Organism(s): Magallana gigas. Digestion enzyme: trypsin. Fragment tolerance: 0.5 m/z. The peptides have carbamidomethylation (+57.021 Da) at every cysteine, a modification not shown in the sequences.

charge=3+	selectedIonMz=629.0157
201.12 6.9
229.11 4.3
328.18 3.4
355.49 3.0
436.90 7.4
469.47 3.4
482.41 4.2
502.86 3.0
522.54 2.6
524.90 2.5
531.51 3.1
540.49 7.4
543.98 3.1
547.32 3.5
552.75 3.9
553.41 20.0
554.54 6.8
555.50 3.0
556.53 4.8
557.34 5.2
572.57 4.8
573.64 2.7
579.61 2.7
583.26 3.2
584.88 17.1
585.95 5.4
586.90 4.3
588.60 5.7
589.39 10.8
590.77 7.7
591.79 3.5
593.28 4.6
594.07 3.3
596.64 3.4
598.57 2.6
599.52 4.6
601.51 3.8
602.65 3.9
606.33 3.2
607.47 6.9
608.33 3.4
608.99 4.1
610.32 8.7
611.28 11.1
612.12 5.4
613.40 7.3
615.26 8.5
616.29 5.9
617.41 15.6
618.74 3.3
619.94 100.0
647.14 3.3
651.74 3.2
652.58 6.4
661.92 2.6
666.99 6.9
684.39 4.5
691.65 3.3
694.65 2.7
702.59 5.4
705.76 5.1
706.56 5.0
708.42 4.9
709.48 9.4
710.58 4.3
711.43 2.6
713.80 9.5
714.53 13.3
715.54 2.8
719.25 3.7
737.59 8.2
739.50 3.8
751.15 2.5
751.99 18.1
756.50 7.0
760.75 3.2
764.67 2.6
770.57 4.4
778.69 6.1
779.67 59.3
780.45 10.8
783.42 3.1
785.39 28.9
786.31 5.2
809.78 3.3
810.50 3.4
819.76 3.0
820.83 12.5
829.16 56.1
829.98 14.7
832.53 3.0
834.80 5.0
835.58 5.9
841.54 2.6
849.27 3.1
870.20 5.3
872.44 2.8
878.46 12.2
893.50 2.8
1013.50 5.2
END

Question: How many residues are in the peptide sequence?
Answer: 17 residues.

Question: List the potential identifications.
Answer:
#1 DLVFRPIGDYGVAVVHK (99%)

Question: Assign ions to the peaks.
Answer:
779.67  y14++
829.16  y15++
553.41  y5
751.99  b14++
584.88  y16-H2O+++
617.41  b11++
709.48  y7
554.54  y5 isotope
1013.50  b9
710.58  y7 isotope
229.11  b2
482.41  y4
328.18  b3
872.44  y8
841.54  b7